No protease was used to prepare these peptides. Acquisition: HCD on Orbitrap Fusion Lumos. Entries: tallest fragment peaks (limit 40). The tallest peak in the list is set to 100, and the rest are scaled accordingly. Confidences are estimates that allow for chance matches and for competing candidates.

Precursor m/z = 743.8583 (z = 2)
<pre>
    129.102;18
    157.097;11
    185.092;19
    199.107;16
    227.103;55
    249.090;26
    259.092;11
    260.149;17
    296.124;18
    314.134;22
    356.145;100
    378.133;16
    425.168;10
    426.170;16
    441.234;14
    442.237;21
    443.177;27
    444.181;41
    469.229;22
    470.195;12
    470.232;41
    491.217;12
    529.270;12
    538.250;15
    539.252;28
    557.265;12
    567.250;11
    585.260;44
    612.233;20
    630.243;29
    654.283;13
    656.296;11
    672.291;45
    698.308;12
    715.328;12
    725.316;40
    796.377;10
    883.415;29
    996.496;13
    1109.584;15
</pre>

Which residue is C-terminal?
Tyrosine (Y)

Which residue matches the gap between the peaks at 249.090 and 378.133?
A difference of 129.043 is observed; it matches glutamate (E), residue mass 129.043.

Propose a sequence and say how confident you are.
{"M[+15.9949]TELLSSGLKNDY": "99%"}

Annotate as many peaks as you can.
883.415  y8
249.090  b2
314.134  b3-64
185.092  b2-64
378.133  b3
1109.584  y10
996.496  y9
491.217  b4
796.377  y7

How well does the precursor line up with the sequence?
That is an error of 0.0 ppm, since the calculated m/z is 743.8583.

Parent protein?
Muskelin (MKLN1, Q9UL63), residues 98 to 110.

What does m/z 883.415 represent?
m/z 883.415: y8, the last 8 residues (SSGLKNDY), charge 1+.